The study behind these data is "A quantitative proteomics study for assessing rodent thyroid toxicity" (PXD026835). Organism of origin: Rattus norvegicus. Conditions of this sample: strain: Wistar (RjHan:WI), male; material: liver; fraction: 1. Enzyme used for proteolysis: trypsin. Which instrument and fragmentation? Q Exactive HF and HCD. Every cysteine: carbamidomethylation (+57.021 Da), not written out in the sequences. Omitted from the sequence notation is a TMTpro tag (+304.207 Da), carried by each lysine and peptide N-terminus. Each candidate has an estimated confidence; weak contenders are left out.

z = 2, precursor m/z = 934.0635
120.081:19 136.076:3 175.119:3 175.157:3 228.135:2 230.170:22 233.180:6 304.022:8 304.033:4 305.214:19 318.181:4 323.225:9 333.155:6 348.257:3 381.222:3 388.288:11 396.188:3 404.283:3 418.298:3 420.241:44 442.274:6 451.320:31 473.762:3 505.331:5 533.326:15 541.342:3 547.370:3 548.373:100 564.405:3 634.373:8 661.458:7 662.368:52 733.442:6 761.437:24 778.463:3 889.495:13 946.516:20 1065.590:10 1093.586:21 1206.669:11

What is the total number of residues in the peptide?
Peptide length = 11 residues.

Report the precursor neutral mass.
Evaluating 2 × (m/z − 1.00728) gives 1866.112 Da.

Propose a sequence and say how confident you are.
DIEVQGFLIPK
Certainty: confident

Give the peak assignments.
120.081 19 immonium F
136.076 3 unknown
175.119 3 unknown
175.157 3 unknown
228.135 2 int(VQ)
230.170 22 unknown
233.180 6 unknown
304.022 8 unknown
304.033 4 unknown
305.214 19 intact tag
318.181 4 int(GFL)
323.225 9 unknown
333.155 6 int(QGF)
348.257 3 unknown
381.222 3 unknown
388.288 11 unknown
396.188 3 unknown
404.283 3 unknown
418.298 3 unknown
420.241 44 b1
442.274 6 unknown
451.320 31 y1
473.762 3 unknown
505.331 5 a2
533.326 15 b2
541.342 3 unknown
547.370 3 unknown
548.373 100 y2
564.405 3 unknown
634.373 8 a3
661.458 7 y3
662.368 52 b3
733.442 6 a4
761.437 24 b4
778.463 3 unknown
889.495 13 b5
946.516 20 b6
1065.590 10 a7
1093.586 21 b7
1206.669 11 b8